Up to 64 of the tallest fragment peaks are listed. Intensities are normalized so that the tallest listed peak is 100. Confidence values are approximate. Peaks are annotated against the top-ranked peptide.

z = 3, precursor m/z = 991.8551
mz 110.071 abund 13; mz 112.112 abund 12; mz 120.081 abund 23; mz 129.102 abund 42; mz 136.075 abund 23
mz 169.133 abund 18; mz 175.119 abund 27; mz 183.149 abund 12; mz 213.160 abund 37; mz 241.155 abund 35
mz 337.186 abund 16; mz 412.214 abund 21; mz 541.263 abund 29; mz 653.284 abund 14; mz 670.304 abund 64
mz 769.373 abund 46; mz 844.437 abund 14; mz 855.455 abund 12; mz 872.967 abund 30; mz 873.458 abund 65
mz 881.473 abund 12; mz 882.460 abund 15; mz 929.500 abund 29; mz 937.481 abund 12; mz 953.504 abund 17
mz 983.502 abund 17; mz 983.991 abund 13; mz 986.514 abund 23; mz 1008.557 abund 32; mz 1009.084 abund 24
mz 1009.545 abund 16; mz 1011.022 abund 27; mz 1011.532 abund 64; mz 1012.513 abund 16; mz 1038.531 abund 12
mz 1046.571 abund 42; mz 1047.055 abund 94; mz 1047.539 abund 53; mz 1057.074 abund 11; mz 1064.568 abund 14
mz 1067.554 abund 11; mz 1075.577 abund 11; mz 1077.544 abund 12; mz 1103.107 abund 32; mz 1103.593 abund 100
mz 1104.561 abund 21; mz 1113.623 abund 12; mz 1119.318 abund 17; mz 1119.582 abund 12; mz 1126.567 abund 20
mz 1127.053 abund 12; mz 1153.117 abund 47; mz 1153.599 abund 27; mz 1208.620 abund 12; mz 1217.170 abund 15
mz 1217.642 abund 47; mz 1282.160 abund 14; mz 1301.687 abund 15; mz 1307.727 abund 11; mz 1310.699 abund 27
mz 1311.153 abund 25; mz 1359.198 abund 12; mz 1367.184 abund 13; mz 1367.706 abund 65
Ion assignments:
mz,ion
175.12,y1
1307.73,y11
844.44,y15^2+
872.97,y16^2+
929.50,y17^2+
1011.02,y18^2+
1046.57,y19^2+
1103.11,y20^2+
1217.17,y22^2+
1367.18,y25^2+
241.16,b2
412.21,b4
541.26,b5
670.30,b6
769.37,b7
882.46,b8
953.50,b9
1208.62,y22-NH3^2+
1301.69,y24-NH3^2+
337.19,b3-H2O
653.28,b6-NH3
112.11,a1
213.16,a2
110.07,immonium H
136.08,immonium Y
1011.53,y18^2+ isotope
Putative peptide: (+26.02)-LTNGEEVIAYIGGEGHNLQEHSIVLVR
Reliability: low
Competing matches: none

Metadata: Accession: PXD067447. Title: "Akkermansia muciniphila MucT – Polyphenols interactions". The sample originates from Akkermansia muciniphila ATCC BAA-835. Recorded for this sample: strain: MucT (ATCC BAA-835); material: cells; medium: basal medium; treatment: vehicle control; time: 12 h. The sample was digested using trypsin. The peptide ions were fragmented by HCD; the mass spectrometer was Orbitrap Exploris 480.